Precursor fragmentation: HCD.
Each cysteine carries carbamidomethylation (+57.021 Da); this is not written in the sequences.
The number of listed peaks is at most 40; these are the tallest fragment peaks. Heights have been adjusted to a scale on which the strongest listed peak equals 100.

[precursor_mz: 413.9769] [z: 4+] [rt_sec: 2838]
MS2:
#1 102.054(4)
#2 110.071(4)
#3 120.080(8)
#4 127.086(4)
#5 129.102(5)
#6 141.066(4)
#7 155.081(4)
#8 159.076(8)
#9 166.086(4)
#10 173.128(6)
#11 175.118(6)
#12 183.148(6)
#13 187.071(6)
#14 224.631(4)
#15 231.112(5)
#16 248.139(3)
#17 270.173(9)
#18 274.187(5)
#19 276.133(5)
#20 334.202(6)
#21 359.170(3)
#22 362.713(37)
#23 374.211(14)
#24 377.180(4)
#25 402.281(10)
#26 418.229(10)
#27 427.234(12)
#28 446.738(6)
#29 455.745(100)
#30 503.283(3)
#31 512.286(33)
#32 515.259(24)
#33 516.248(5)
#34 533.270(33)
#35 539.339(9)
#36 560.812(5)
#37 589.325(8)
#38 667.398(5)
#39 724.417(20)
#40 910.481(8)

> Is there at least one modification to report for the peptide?
Modifications to report: none.

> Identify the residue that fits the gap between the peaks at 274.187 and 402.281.
For a gap of 128.094, the match is lysine (K), with residue mass 128.095.

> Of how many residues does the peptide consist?
16 residues long.

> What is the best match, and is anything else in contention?
QFTVGPLGEGGAHKVR
Confidence: very high

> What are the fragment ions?
- E immonium, 102.05
- H immonium, 110.07
- F immonium, 120.08
- int(GP-CO), 127.09
- int(GP), 155.08
- int(GE-CO), 159.08
- y(1)+, 175.12
- int(GE), 187.07
- a(2)+, 248.14
- y(4)++, 270.17
- y(2)+, 274.19
- b(2)+, 276.13
- y(6)++, 334.20
- b(3)-H2O+, 359.17
- y(7)++, 362.71
- y(11)+++, 374.21
- b(3)+, 377.18
- y(3)+, 402.28
- y(8)-H2O++, 418.23
- y(8)++, 427.23
- y(9)-H2O++, 446.74
- y(9)++, 455.75
- y(10)-H2O++, 503.28
- y(10)++, 512.29
- b(5)-H2O+, 515.26
- b(5)-NH3+, 516.25
- b(5)+, 533.27
- y(4)+, 539.34
- y(11)++, 560.81
- y(12)++, 589.33
- y(6)+, 667.40
- y(7)+, 724.42
- y(9)+, 910.48

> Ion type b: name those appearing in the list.
b2, b3 and b5.

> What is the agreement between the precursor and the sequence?
Error in ppm: -0.6 (calculated m/z 413.9771).

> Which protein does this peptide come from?
Filamin-A (FLNA, P21333), residues 2227 to 2242; the same sequence is also encoded elsewhere (other genes: 2).

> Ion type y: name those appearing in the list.
y1, y2, y3, y4, y6, y7, y8, y9, y10, y11 and y12.